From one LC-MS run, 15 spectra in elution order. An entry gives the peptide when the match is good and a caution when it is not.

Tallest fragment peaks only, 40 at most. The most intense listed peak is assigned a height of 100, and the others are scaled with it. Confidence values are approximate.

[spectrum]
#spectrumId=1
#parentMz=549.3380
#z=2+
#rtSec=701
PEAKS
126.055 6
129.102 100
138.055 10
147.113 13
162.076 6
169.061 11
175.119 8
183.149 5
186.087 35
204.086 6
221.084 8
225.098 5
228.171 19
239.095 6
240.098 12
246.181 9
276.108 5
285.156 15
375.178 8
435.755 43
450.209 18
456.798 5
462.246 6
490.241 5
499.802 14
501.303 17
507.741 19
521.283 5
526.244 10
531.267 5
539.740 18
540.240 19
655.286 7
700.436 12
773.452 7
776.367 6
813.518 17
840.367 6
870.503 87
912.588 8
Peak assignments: 147.11 y(1), 246.18 y(2), 773.45 y(7), 870.50 y(8), 435.76 y(8)++, 499.80 y(9)++, 228.17 b(2), 129.10 y(1)-H2O
Top candidate: VKPGQTIQVK 0.99

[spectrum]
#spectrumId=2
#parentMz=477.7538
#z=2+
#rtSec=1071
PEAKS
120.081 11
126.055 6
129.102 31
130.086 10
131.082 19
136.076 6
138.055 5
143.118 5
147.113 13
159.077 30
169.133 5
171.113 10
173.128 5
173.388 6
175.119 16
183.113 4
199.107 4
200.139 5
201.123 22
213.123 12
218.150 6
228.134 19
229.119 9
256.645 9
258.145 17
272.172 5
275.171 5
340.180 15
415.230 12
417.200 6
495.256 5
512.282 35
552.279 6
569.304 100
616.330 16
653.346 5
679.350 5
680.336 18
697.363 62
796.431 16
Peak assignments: 175.12 y(1), 415.23 y(3), 512.28 y(4), 256.65 y(4)++, 569.30 y(5), 697.36 y(6), 796.43 y(7), 159.08 b(2), 258.15 b(3), 495.26 y(4)-NH3, 552.28 y(5)-NH3, 679.35 y(6)-H2O, 680.34 y(6)-NH3, 340.18 y(6)-H2O++, 131.08 a(2), 143.12 int AV-CO, 171.11 int AV, 200.14 int VQ-CO, 228.13 int VQ
Top candidate: SAVQGPPE[Methyl]R 0.90

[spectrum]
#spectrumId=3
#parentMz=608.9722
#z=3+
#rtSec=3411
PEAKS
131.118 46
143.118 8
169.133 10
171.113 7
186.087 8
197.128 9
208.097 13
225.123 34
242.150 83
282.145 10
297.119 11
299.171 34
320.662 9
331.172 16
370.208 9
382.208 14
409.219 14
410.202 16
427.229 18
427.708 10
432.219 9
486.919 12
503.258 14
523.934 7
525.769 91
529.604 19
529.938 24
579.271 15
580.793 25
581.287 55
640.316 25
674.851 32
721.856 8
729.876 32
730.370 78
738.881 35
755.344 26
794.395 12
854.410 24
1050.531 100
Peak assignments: 579.27 y(10)++, 242.15 b(2), 370.21 b(3), 427.23 b(4), 225.12 b(2)-NH3, 409.22 b(4)-H2O, 410.20 b(4)-NH3
Top candidate: LQQGLQP[Oxidation]VVDHATC[Carbamidomethyl]SR 0.20; LQQGLQPVVDH[Oxidation]ATC[Carbamidomethyl]SR 0.15; none of these 0.65
Same sequence; the site is what is uncertain.

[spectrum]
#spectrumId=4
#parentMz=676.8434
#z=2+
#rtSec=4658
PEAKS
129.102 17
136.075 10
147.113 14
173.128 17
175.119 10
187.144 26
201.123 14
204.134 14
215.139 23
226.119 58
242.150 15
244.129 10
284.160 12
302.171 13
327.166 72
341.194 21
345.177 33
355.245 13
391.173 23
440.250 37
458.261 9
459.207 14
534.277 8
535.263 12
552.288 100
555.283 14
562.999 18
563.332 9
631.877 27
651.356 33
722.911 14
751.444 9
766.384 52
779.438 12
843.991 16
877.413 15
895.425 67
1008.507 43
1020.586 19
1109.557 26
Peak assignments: 147.11 y(1), 204.13 y(2), 341.19 y(3), 552.29 y(5), 651.36 y(6), 766.38 y(7), 895.43 y(8), 1008.51 y(9), 1109.56 y(10), 555.28 y(10)++, 244.13 b(2), 345.18 b(3), 458.26 b(4), 129.10 y(1)-H2O, 535.26 y(5)-NH3, 877.41 y(8)-H2O, 226.12 b(2)-H2O, 327.17 b(3)-H2O, 440.25 b(4)-H2O, 187.14 int LT-CO, 215.14 int LT, 459.21 int TLED
Top candidate: [Carbamyl]-SLTLEDVPNHGK 0.90

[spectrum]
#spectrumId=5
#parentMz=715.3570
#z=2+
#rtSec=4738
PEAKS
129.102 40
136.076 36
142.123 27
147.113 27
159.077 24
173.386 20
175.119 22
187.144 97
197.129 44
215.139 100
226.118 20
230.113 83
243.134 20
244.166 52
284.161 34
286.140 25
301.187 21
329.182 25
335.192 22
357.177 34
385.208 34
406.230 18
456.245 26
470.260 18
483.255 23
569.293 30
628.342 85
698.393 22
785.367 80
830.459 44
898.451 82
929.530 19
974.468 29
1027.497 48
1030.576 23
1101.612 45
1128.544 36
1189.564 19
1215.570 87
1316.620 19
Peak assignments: 147.11 y(1), 335.19 y(3), 406.23 y(4), 569.29 y(5), 785.37 y(7), 898.45 y(8), 1027.50 y(9), 1128.54 y(10), 1215.57 y(11), 1316.62 y(12), 215.14 b(2), 129.10 y(1)-H2O, 197.13 b(2)-H2O, 284.16 b(3)-H2O, 385.21 b(4)-H2O, 187.14 a(2), 159.08 int AS, 243.13 int EL, 136.08 Imm-Y
Top candidate: LTSTELS[Formyl]TYASTK 0.55; LTSTELST[Formyl]YASTK 0.35
Same sequence; the site is what is uncertain.

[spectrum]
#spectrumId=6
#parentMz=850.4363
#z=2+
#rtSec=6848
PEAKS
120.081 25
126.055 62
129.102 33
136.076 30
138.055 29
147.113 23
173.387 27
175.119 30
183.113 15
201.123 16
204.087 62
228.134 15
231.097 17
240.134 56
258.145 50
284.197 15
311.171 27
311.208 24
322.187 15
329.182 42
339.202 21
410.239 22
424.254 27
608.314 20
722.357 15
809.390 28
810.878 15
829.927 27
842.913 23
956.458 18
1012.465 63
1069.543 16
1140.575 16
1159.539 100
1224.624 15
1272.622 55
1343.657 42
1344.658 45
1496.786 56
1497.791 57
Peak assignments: 175.12 y(1), 322.19 y(2), 608.31 y(5), 722.36 y(6), 1012.47 y(7), 1159.54 y(8), 1272.62 y(9), 1343.66 y(10), 258.15 b(3), 240.13 b(3)-H2O, 339.20 b(4)-H2O, 410.24 b(5)-H2O, 129.10 a(2), 183.11 int TV-H2O, 201.12 int TV, 284.20 int VAL, 329.18 int GTVA, 120.08 Imm-F, 1344.66 y(10) iso1
Top candidate: VGTVALFS[HexNAc]NGTQFR 0.85; VGTVALFSN[HexNAc]GTQFR 0.05
Same sequence; the site is what is uncertain.

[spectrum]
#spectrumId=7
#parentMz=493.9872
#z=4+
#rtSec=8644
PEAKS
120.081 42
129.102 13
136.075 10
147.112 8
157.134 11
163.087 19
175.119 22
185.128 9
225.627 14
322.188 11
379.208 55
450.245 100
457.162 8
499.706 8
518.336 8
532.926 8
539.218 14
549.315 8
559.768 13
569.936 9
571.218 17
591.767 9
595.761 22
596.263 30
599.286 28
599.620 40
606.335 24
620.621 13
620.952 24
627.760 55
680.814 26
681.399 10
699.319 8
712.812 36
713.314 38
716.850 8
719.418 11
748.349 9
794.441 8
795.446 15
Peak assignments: 175.12 y(1), 322.19 y(2), 379.21 y(3), 450.25 y(4), 225.63 y(4)++, 549.32 y(5), 606.34 y(6), 719.42 y(7), 620.62 y(16)+++, 185.13 b(2), 457.16 b(7)++, 627.76 b(10)++, 712.81 b(12)++, 157.13 a(2), 120.08 Imm-F, 136.08 Imm-Y, 620.95 y(16)+++ iso1, 713.31 b(12)++ iso1
Top candidate: IAEYM[Oxidation]NHLIDIGVAGFR + a calcium ion in place of two protons (+37.947 Da) (site open) 0.85; none of these 0.15

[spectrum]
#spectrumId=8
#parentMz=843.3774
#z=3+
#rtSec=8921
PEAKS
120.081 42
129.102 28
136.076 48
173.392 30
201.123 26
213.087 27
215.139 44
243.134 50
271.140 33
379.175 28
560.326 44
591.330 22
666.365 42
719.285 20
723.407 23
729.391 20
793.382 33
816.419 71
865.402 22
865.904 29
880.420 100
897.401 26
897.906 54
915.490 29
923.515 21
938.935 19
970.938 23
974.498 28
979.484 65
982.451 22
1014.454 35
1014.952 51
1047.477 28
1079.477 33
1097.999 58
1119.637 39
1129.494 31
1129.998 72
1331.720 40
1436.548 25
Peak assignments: 379.18 y(3), 591.33 y(5), 793.38 y(7), 880.42 y(8), 979.48 y(9), 897.40 y(16)++, 970.94 y(17)++, 1014.45 y(18)++, 1129.49 y(20)++, 271.14 b(3), 1436.55 b(13), 729.39 y(7)-CH4SO, 816.42 y(8)-CH4SO, 915.49 y(9)-CH4SO, 865.40 y(16)-CH4SO++, 938.94 y(17)-CH4SO++, 982.45 y(18)-CH4SO++, 120.08 Imm-F, 136.08 Imm-Y, 865.90 y(16)-CH4SO++ iso1, 897.91 y(16)++ iso1, 1014.95 y(18)++ iso1, 1130.00 y(20)++ iso1
Top candidate: AAQTESFGYNTDEIVSSDIVGM[Oxidation]R + a sodium ion in place of a proton (+21.982 Da) (site open) 0.40; none of these 0.60

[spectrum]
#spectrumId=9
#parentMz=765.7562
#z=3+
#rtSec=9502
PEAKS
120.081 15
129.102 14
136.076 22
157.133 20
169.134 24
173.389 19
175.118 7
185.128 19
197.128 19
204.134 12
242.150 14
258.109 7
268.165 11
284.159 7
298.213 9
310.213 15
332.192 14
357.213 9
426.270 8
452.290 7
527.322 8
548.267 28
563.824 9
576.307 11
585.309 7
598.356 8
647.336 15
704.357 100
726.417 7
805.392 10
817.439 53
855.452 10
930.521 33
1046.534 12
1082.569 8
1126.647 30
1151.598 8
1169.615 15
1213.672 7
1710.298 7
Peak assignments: 204.13 y(2), 332.19 y(4), 548.27 y(6), 647.34 y(7), 704.36 y(8), 817.44 y(9), 930.52 y(10), 1126.65 y(12), 563.82 y(12)++, 1213.67 y(13), 185.13 b(2), 298.21 b(3), 1169.62 b(11), 129.10 y(1)-H2O, 1151.60 b(11)-H2O, 157.13 a(2), 169.13 int PV-CO, 197.13 int PV, 258.11 int E[Methyl]N, 284.16 int SPV, 310.21 int PVI, 357.21 int LGVS
Top candidate: AILLTAQE[Methyl]NNSPVILGVSEGAGK 0.80; none of these 0.20

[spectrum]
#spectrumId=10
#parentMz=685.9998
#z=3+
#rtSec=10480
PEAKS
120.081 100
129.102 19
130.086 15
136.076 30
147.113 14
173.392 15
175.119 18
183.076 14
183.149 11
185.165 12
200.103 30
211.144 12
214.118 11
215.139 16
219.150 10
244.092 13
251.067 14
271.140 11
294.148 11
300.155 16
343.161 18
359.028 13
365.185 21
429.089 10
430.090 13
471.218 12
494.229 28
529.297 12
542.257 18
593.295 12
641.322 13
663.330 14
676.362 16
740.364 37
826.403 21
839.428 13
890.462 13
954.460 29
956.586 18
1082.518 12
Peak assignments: 147.11 y(1), 294.15 y(2), 365.19 y(3), 494.23 y(4), 593.30 y(5), 740.36 y(6), 839.43 y(7), 954.46 y(8), 1082.52 y(9), 200.10 b(2), 271.14 b(3), 471.22 b(5), 542.26 b(6), 641.32 b(7), 826.40 b(9), 129.10 y(1)-H2O, 130.09 y(1)-NH3, 529.30 y(5)-CH4SO, 676.36 y(6)-CH4SO, 890.46 y(8)-CH4SO, 183.08 b(2)-NH3, 214.12 int VN, 244.09 int QD, 300.16 int VEA, 343.16 int QDV, 120.08 Imm-F
Top candidate: AQAEAAVNAFQDVFVEAM[Oxidation]K selected as M+1 0.99

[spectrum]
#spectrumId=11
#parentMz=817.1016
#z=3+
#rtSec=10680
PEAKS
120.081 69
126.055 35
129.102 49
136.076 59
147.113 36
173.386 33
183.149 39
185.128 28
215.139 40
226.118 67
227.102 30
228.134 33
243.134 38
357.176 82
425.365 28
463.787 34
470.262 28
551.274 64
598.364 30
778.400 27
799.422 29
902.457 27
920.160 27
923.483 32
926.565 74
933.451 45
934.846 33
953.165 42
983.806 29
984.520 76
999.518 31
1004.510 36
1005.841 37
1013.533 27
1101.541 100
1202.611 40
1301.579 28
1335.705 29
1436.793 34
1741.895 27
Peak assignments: 147.11 y(1), 933.45 y(9), 1101.54 y(11), 551.27 y(11)++, 243.13 b(2), 357.18 b(3), 470.26 b(4), 129.10 y(1)-H2O, 215.14 a(2), 226.12 int PAG, 228.13 int VAG
Top candidate: LENLLPEPLVAGTPAGELTEEGAK selected as M+1 0.90

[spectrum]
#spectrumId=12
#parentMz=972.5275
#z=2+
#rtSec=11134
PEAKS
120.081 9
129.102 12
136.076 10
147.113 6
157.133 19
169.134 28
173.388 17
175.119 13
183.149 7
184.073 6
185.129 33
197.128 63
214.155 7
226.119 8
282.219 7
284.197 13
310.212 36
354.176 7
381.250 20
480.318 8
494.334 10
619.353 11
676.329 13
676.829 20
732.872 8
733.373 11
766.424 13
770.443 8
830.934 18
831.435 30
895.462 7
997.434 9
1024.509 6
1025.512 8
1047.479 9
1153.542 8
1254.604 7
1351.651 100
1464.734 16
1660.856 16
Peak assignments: 175.12 y(1), 619.35 y(5), 766.42 y(6), 895.46 y(7), 1024.51 y(8), 1254.60 y(10), 1351.65 y(11), 676.33 y(11)++, 1464.73 y(12), 732.87 y(12)++, 1660.86 y(14), 830.93 y(14)++, 185.13 b(2), 284.20 b(3), 381.25 b(4), 480.32 b(5), 157.13 a(2), 169.13 int VP-CO, 197.13 int VP, 310.21 int LVP, 120.08 Imm-F, 136.08 Imm-Y, 676.83 y(11)++ iso1, 733.37 y(12)++ iso1, 831.44 y(14)++ iso1
Top candidate: ALVPVLPSE[Methyl]EEFPYAIR 0.75; none of these 0.25

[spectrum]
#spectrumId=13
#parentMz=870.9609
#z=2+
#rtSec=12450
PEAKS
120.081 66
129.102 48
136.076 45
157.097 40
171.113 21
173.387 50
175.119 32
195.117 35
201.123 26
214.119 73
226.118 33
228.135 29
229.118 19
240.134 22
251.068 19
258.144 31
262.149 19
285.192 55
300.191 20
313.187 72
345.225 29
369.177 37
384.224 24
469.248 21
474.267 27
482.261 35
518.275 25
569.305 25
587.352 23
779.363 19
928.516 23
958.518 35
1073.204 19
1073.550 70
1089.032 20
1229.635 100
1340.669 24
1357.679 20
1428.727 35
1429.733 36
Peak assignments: 175.12 y(1), 345.23 y(3), 474.27 y(4), 587.35 y(5), 958.52 y(8), 1073.55 y(9), 1229.64 y(11), 1428.73 y(13), 157.10 b(1), 214.12 b(2), 313.19 b(3), 384.22 b(4), 569.31 b(6), 1340.67 y(12)-NH3, 129.10 a(1), 285.19 a(3), 171.11 int VA, 228.14 int GVA, 1429.73 y(13) iso1
Top candidate: [Carbamyl]-IGVAQGVDEEIIEGLR 0.90

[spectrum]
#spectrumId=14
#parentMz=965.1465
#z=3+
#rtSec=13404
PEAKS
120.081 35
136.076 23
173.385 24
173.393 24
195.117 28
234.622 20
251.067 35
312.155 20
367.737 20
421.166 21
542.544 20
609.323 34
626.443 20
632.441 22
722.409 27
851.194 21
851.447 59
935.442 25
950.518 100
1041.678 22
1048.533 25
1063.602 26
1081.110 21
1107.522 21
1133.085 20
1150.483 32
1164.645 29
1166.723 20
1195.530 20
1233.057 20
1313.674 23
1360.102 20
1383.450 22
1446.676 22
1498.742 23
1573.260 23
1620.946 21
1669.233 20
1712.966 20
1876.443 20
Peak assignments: 609.32 y(5), 722.41 y(6), 851.45 y(7), 950.52 y(8), 1063.60 y(9), 1164.65 y(10), 935.44 b(8), 1048.53 b(9), 120.08 Imm-F, 136.08 Imm-Y
Top candidate: AKYTNDELLEAFGEM[Oxidation]TLVELSEFVK selected as M+1 0.90

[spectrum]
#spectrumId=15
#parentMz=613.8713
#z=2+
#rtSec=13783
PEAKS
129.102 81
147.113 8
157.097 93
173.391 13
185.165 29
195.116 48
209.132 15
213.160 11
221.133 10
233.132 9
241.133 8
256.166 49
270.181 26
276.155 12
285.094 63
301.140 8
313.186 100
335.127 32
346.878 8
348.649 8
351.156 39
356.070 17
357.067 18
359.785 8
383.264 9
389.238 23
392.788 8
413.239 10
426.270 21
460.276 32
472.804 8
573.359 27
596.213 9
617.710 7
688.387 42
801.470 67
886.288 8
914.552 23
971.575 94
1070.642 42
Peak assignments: 147.11 y(1), 276.16 y(2), 389.24 y(3), 460.28 y(4), 573.36 y(5), 688.39 y(6), 801.47 y(7), 914.55 y(8), 971.58 y(9), 1070.64 y(10), 157.10 b(1), 256.17 b(2), 313.19 b(3), 426.27 b(4), 129.10 a(1), 270.18 int VGL, 383.26 int VGLL, 413.24 int LDLA
Top candidate: [Carbamyl]-LVGLLDLALEK 0.85; none of these 0.15

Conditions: Conditions of this sample: organism: human gut microbiota; material: fecal microbes (stool). Digestion protease: trypsin. Instrument = Orbitrap Fusion; fragmentation = HCD.